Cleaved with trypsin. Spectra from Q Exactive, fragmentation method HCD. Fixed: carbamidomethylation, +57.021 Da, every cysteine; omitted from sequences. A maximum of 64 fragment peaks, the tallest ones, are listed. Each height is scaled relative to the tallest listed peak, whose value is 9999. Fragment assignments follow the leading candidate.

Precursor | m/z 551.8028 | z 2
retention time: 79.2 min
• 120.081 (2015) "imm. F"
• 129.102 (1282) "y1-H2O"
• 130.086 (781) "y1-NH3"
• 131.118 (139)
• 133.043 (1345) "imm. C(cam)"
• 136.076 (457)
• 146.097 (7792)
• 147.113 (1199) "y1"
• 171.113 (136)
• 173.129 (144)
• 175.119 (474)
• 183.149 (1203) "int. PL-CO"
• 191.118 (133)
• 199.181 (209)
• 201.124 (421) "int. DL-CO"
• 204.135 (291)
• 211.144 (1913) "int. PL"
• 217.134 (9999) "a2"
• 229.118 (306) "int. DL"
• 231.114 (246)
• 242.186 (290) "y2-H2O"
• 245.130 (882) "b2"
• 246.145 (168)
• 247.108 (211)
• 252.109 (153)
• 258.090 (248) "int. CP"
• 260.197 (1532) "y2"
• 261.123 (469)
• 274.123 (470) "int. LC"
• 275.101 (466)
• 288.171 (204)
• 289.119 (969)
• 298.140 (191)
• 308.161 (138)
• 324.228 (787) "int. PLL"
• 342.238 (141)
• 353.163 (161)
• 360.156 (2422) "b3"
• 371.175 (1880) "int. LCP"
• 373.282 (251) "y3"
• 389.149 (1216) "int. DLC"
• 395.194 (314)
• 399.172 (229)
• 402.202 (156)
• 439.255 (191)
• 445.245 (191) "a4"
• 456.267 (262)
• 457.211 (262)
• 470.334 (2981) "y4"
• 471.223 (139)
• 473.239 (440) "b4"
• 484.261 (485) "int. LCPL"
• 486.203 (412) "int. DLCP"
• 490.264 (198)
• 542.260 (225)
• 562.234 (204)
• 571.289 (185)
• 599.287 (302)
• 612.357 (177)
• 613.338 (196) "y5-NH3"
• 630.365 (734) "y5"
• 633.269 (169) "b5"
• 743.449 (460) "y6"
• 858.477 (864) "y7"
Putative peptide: [Delta:H(2)C(2)]-AFDLCPLLK (90%)
Mass error: +1.6 ppm
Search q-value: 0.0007
Neutral mass: 1101.591 Da
Residues whose order the peaks leave open: A1-F2